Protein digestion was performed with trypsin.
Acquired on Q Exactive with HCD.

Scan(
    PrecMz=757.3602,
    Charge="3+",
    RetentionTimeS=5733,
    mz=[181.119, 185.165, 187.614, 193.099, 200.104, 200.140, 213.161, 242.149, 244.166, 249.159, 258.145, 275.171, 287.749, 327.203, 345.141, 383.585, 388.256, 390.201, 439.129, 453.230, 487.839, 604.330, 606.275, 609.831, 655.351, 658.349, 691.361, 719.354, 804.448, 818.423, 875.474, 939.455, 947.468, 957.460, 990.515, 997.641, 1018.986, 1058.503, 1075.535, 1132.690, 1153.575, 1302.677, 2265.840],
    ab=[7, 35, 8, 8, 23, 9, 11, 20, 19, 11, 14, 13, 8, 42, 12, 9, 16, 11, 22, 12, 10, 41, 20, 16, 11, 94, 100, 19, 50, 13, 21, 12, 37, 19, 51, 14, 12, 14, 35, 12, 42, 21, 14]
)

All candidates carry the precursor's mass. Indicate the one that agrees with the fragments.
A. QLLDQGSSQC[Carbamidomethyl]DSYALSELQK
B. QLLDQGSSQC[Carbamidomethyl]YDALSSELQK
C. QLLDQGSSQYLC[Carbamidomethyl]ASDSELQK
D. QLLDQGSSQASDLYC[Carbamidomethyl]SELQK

B fits best.

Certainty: very strong, 99%
Peak annotations:
* 242.15 = b2
* 258.15 = y2-NH3
* 275.17 = y2
* 388.26 = y3
* 439.13 = int C[Carbamidomethyl]YD
* 453.23 = b4-NH3
* 604.33 = y5
* 655.35 = b6
* 691.36 = y6
* 804.45 = y7
* 875.47 = y8
* 939.46 = b9-H2O
* 957.46 = b9
* 990.52 = y9
* 1153.58 = y10